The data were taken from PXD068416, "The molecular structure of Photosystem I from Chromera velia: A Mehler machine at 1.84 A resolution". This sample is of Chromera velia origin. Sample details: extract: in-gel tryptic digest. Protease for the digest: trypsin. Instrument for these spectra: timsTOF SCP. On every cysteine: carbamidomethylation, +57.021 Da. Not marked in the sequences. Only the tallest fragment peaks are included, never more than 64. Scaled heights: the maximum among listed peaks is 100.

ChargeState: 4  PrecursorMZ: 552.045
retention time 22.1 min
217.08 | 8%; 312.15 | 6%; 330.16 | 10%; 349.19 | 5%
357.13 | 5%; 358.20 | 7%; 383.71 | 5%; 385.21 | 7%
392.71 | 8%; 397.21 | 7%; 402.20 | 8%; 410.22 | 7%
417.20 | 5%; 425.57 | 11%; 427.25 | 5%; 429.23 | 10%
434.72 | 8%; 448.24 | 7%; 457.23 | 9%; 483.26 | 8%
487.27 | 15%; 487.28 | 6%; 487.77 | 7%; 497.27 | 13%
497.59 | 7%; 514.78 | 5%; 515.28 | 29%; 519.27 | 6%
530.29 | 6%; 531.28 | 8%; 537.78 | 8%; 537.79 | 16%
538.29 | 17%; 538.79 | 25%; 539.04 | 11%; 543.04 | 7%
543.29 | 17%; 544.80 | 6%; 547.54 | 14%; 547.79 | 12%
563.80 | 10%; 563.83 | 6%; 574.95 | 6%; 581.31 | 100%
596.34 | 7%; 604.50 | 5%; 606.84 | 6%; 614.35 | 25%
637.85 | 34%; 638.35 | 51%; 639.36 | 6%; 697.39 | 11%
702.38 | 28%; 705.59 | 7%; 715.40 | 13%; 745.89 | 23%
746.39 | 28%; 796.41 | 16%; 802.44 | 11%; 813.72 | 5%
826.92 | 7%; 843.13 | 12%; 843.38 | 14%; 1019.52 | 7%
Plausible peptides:
1) GKDITVTSELSTTQRLWNR: 90%
Modifications: none
Chemical formula: C94H157N29O32
Monoisotopic mass: 2204.1549 Da
Share of listed intensity explained: 65%
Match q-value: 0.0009
From protein: photosystem I (psaB, D9IXI4)
Peaks accounted for: y7(2+) 487.27; y8(2+) +T 537.79; y9(2+) +S 581.31; y10(2+) +L 637.85; y10(3+) 425.57; y11(2+) +E 702.38; y12(2+) +S 745.89; y12(3+) 497.59; y13(2+) +T 796.41; y13(3+) 531.28; b5 515.28; b6 +V 614.35; b7 +T 715.40; b7(2+) 358.20; b8 +S 802.44; b4-NH3 397.21; b5-H2O 497.27; b6-H2O 596.34; b7-H2O 697.39; b7-H2O(2+) 349.19; b8-H2O(2+) 392.71; b9-H2O(2+) 457.23; precursor-H2O(4+) 547.54; precursor-NH3(4+) 547.79; internal-SE 217.08; y8(2+) iso1 538.29; y10(2+) iso1 638.35; y12(2+) iso1 746.39